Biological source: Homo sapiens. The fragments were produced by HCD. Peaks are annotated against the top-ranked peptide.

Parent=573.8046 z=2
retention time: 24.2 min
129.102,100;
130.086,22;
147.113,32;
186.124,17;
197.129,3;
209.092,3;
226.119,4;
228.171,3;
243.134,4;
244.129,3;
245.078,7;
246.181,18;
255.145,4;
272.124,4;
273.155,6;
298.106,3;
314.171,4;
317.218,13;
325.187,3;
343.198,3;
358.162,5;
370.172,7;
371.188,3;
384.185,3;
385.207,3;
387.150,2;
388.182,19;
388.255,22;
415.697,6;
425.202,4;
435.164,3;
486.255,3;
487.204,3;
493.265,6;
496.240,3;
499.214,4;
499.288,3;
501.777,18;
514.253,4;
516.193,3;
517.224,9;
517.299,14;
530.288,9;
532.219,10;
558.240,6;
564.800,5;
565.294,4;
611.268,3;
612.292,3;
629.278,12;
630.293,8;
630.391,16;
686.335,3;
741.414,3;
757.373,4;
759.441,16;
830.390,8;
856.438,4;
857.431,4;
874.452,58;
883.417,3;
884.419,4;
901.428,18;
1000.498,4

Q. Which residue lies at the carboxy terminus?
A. K = lysine.

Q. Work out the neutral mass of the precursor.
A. That works out to 1145.595 Da: (m/z − 1.00728) × 2.

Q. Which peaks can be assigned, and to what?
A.
y_1+	147.113
y_2+	246.181
y_3+	317.218
y_4+	388.255
y_5+	517.299
y_8+	874.452
y_9++	501.777
y_10++	530.288
b_3+	273.155
b_4+	388.182
b_5+	517.224
b_8+	830.390
b_8++	415.697
b_9+	901.428
b_10+	1000.498
y_1-H2O+	129.102
y_1-NH3+	130.086
y_2-H2O+	228.171
y_5-H2O+	499.288
y_7-H2O+	741.414
y_8-H2O+	856.438
y_8-NH3+	857.431
y_9-NH3++	493.265
b_3-H2O+	255.145
b_4-H2O+	370.172
b_5-H2O+	499.214
b_9-H2O+	883.417
parent-H2O++	564.800
parent-NH3++	565.294
int(GK)	186.124
int(EI)	243.134
int(KD)	244.129
int(DE)	245.078
int(EAA)	272.124
int(IEA)	314.171
int(DEI)	358.162
int(IEAA)	385.207
int(KDEI)	486.255
int(DEIE)	487.204
b_9-H2O+ M+1	884.419

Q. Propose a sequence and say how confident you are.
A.
1. SGKDEIEAAVK, probability 99%

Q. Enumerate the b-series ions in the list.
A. b3, b4, b5, b8, b9 and b10.

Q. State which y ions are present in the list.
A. y1, y2, y3, y4, y5, y8, y9 and y10.